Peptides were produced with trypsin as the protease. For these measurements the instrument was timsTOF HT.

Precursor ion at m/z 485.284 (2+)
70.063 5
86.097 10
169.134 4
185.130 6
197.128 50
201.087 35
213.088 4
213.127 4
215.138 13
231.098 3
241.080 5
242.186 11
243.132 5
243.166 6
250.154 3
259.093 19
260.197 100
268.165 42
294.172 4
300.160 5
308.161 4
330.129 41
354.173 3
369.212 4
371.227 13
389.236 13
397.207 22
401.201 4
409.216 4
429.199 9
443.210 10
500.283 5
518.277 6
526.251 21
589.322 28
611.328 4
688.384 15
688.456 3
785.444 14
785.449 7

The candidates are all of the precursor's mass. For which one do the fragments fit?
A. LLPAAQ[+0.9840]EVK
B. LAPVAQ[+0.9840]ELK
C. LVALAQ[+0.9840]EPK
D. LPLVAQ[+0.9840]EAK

The answer is B, LAPVAQ[+0.9840]ELK.

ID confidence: 99%
Ions assigned: 260.197 -> y2; 389.236 -> y3; 518.277 -> y4; 589.322 -> y5; 688.384 -> y6; 785.444 -> y7; 185.130 -> b2; 242.186 -> y2-H2O; 243.166 -> y2-NH3; 371.227 -> y3-H2O; 268.165 -> int(APV); 330.129 -> int(AQ[+0.9840]E); 397.207 -> int(PVAQ[+0.9840]); 429.199 -> int(VAQ[+0.9840]E); 526.251 -> int(PVAQ[+0.9840]E); 70.063 -> Imm-P; 86.097 -> Imm-L/I